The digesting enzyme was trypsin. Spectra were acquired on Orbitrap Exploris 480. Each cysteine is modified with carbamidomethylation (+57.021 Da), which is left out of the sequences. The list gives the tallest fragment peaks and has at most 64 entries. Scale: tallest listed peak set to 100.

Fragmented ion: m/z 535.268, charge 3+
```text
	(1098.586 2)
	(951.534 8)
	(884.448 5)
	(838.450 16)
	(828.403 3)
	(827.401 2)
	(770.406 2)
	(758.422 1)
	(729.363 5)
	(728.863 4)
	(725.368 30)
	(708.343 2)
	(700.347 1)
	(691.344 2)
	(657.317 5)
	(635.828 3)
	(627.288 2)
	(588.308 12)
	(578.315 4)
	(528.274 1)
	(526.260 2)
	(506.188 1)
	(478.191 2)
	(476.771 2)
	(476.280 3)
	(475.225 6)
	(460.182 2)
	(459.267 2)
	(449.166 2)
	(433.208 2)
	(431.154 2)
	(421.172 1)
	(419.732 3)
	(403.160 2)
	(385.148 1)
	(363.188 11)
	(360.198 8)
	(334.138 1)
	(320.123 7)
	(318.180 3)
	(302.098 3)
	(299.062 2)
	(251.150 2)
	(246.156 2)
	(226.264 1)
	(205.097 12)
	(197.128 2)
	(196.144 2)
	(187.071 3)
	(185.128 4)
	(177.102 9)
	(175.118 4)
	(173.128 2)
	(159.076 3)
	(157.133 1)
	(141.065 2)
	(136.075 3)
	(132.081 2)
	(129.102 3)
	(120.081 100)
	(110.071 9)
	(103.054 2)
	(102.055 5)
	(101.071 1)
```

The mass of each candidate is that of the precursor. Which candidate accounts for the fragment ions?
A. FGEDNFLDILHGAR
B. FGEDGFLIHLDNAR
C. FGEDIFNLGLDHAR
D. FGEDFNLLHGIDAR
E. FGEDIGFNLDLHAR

Option B: FGEDGFLIHLDNAR. Matches (b and y ions) = 9 for A, 18 for B, 9 for C, 9 for D and 11 for E.

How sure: firm
Fragment annotation:
120.081 → imm. F
725.368 → y6
838.450 → y7
588.308 → y5
205.097 → b2
363.188 → y6 2+
177.102 → a2
110.071 → imm. H
951.534 → y8
360.198 → y3
320.123 → int DGF
475.225 → y4
729.363 → y13 2+ isotope
102.055 → imm. E
175.118 → y1
728.863 → y13 2+
578.315 → y10 2+
635.828 → y11 2+
187.071 → int GE
419.732 → y7 2+
302.098 → int GED
318.180 → int GFL
159.076 → int GE-CO
433.208 → int DGFL
431.154 → b4-H2O
251.150 → int IH
478.191 → a5
691.344 → y12-H2O 2+
449.166 → b4
708.343 → y6-NH3
246.156 → y2
334.138 → b3
506.188 → b5
700.347 → y12 2+
421.172 → a4